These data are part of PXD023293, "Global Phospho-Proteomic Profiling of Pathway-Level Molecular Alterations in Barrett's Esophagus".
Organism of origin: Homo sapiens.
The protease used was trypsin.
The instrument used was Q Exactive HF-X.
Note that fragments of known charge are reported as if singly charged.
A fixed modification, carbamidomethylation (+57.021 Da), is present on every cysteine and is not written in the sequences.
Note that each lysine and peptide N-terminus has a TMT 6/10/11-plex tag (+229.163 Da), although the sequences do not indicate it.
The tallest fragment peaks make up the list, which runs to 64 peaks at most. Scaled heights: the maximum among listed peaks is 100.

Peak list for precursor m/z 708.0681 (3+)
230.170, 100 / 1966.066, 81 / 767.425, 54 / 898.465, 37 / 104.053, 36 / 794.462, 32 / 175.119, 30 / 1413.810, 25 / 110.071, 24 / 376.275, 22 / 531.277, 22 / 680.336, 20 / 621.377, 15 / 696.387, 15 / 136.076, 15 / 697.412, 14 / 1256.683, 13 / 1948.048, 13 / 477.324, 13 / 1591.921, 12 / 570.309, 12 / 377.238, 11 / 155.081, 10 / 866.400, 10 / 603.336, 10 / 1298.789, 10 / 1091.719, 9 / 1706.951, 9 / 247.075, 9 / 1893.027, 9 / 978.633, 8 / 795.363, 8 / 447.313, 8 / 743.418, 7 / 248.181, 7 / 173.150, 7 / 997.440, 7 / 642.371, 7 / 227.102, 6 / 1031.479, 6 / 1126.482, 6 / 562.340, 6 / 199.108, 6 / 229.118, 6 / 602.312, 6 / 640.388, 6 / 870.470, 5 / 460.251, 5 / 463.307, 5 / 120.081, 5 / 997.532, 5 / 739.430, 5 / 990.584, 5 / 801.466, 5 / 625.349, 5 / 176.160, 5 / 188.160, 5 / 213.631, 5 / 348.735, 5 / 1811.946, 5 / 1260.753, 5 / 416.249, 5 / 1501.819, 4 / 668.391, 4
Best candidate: WDAWNELKGTSK [probable]
Modifications: only the fixed ones
Chemical formula: C89[13C]12H155N20[15N]3O26
Calculated monoisotopic mass: 2121.1827 Da
Mass error: -0.1 ppm
Backbone bonds with an ion: 8 of 11
Protein's organism: Homo sapiens
Measured neutral mass: 2121.182 Da
Matched peaks: tag ion 230.17, y1 376.28, b2 531.28, y4 621.38, y10 1591.92, y6 1091.72, y11 1706.95, y5 978.63, b6 1031.48, b3 602.31, y2 463.31, b1 416.25, b8 1501.82